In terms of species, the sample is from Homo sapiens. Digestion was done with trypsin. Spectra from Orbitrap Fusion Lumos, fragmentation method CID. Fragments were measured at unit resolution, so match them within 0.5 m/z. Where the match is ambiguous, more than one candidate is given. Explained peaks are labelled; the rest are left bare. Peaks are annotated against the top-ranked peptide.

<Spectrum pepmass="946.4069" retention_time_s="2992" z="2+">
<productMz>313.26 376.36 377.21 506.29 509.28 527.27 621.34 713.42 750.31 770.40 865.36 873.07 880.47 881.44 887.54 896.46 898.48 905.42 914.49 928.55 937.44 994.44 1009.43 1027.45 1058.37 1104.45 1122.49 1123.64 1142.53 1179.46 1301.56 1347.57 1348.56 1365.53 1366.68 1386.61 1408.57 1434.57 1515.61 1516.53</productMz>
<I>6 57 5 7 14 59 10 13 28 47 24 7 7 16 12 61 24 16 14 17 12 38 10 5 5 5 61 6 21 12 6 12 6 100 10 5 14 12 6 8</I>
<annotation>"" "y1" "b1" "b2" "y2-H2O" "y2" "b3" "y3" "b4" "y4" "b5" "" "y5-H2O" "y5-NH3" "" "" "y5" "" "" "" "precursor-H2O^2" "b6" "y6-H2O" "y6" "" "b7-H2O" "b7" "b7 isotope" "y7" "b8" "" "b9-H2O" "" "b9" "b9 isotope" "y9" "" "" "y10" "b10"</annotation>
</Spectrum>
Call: (+229.16)-M(+15.99)EDEDEQGWC(+47.98)K(+229.16) - 90%
PTMs: a TMT 6/10/11-plex tag on the N-terminus, oxidation on M1, trioxidation on C10 and a TMT 6/10/11-plex tag on K11; Theoretical neutral mass: 1890.8017 Da; Mass error: -1.3 ppm; Intensity explained: 78%; Cleavages seen: 10 of 10; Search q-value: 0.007; From protein: Protein kinase C and casein kinase substrate in neurons protein 2 (PACSIN2, Q9UNF0); Residues: 456-466; Order taken from the database: none